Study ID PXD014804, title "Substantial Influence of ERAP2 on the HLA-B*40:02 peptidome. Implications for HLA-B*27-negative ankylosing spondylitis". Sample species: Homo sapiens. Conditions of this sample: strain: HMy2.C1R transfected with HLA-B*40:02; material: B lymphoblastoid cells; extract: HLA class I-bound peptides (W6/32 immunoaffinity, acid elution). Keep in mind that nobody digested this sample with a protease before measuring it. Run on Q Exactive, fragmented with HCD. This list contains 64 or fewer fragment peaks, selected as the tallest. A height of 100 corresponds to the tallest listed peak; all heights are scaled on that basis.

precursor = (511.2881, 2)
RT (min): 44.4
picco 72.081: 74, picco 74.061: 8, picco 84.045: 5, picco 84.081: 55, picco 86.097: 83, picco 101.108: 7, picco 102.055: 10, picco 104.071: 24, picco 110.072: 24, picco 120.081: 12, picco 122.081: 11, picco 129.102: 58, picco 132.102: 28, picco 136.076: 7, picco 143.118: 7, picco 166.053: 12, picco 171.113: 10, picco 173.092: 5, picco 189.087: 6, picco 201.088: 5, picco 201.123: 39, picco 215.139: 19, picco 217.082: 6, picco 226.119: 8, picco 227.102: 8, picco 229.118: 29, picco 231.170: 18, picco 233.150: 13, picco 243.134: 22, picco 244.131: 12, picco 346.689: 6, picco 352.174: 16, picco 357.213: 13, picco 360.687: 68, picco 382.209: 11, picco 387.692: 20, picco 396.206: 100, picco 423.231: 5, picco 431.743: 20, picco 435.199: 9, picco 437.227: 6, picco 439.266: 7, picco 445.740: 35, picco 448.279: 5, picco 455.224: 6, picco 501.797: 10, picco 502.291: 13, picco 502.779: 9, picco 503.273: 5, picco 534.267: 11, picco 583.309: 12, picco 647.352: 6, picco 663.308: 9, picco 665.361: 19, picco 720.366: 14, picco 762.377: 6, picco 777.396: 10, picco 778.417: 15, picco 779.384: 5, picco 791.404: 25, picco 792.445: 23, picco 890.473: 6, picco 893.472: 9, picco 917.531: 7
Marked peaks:
| m/z | ion |
|---|---|
| 132.10 | y1 +L |
| 231.17 | y2 +V |
| 439.27 | y4 +HA |
| 665.36 | y6 +PE |
| 893.47 | y8 +DL |
| 244.13 | b2 +KD |
| 357.21 | b3 +L |
| 583.31 | b5 +PE |
| 720.37 | b6 +H |
| 360.69 | b6++ |
| 791.40 | b7 +A |
| 396.21 | b7++ |
| 890.47 | b8 +V |
| 445.74 | b8++ |
| 647.35 | y6-H2O |
| 226.12 | b2-H2O |
| 227.10 | b2-NH3 |
| 352.17 | b6-NH3++ |
| 387.69 | b7-NH3++ |
| 437.23 | b8-NH3++ |
| 101.11 | a1 |
| 502.78 | parent-NH3++ |
| 143.12 | int(AV-CO) |
| 171.11 | int(AV) |
| 201.12 | int(DL-CO) |
| 229.12 | int(DL) |
| 435.20 | int(PEHA) |
| 534.27 | int(PEHAV) |
| 72.08 | imm V |
| 84.05 | imm E-H2O |
| 84.08 | imm K-NH3 |
| 86.10 | imm L/I |
| 102.06 | imm E |
| 110.07 | imm H |
Top candidate: KDLPEHAVL
Confidence: very high, 99%
Not ruled out: nothing close
Molecular formula: C46H76N12O14
Error: +1.2 ppm
Cleavages seen: 7 of 8
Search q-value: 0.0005
Organism: Homo sapiens
Order not shown by the fragments: P4-E5